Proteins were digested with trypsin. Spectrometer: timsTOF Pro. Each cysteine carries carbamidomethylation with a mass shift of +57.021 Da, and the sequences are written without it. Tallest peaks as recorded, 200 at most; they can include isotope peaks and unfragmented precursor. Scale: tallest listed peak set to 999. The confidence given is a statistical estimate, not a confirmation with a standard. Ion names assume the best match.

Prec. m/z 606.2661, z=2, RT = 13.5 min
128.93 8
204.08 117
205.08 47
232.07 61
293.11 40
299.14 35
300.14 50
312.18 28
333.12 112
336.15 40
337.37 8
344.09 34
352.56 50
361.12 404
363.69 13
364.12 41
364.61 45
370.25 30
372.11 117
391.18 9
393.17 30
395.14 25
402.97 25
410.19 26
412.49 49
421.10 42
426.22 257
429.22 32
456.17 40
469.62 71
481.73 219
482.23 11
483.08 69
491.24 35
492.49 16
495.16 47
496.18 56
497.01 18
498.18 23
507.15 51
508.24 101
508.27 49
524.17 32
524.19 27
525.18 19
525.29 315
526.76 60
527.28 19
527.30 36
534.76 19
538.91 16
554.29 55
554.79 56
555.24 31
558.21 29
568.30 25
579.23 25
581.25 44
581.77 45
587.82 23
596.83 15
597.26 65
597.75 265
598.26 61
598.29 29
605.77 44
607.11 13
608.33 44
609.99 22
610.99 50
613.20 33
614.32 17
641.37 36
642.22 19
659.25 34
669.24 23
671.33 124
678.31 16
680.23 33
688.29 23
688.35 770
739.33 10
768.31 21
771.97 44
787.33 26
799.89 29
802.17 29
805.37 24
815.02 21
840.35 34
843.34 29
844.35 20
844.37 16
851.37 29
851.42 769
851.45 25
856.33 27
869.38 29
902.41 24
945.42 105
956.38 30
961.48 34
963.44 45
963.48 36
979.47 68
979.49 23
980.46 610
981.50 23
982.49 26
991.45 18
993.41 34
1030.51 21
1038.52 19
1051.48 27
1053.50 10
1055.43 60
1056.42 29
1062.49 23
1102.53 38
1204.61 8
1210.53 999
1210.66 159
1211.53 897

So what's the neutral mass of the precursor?
1210.518 Da [(m/z − 1.00728) × 2].

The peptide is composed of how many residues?
It contains 9 residues.

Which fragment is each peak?
312.18 [y2 +HR]; 426.22 [y3 +N]; 525.29 [y4 +V]; 688.35 [y5 +Y]; 851.42 [y6 +Y]; 980.46 [y7 +Q[+0.9840]]; 232.07 [b2 +CA]; 361.12 [b3 +Q[+0.9840]]; 524.19 [b4 +Y]; 508.27 [y4-NH3]; 671.33 [y5-NH3]; 344.09 [b3-NH3]; 507.15 [b4-NH3]; 669.24 [b5-H2O]; 768.31 [b6-H2O]; 204.08 [a2]; 333.12 [a3]; 496.18 [a4]; 597.26 [p-H2O 2+]; 597.75 [p-NH3 2+]; 456.17 [internal-Q[+0.9840]YY]; 555.24 [internal-Q[+0.9840]YYV]; 598.26 [p-NH3 2+ iso1]

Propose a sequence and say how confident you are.
CAQ[+0.9840]YYVNHR [near certain]